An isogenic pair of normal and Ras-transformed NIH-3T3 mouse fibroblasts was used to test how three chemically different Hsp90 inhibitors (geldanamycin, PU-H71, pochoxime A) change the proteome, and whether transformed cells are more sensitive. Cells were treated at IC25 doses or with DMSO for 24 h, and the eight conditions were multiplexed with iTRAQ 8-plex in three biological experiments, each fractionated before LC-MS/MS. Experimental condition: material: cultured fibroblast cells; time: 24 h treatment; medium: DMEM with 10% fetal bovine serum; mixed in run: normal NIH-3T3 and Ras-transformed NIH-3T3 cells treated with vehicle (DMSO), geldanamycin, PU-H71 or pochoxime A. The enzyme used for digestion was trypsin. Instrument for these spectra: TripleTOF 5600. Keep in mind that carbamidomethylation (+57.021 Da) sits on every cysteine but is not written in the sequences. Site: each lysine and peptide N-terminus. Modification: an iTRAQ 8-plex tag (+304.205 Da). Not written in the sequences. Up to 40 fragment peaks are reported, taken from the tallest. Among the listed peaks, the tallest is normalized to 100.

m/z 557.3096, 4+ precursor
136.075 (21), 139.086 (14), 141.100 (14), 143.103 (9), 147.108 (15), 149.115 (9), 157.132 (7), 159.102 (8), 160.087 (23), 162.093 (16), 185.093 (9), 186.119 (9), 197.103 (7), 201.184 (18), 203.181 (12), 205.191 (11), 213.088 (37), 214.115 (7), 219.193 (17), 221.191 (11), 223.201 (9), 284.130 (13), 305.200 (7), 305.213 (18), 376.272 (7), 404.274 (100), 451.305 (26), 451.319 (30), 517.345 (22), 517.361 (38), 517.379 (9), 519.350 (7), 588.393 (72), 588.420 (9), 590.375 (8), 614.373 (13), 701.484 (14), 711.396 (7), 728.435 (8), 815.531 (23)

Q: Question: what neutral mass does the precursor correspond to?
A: 2225.209 Da, i.e. (m/z − 1.00728) × 4.

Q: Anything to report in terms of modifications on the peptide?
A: No, none.

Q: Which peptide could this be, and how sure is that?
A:
1. VIAINVDDPDAANYK [0.98]

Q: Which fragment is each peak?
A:
b1: 404.274
b3: 588.393
b2: 517.361
internal-DP: 213.088
y1: 451.319
b5: 815.531
imm. Y: 136.075
intact tag: 305.213
b4: 701.484
y2: 614.373
internal-DP-CO: 185.093
y3: 728.435
internal-NV: 214.115
y3-NH3: 711.396

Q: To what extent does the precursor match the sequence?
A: The computed m/z is 557.3111; the error is therefore -2.7 ppm.

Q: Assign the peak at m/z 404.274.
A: The peak at m/z 404.274 is b1: the first residue (V), charge 1+.

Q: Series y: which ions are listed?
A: y1, y2 and y3.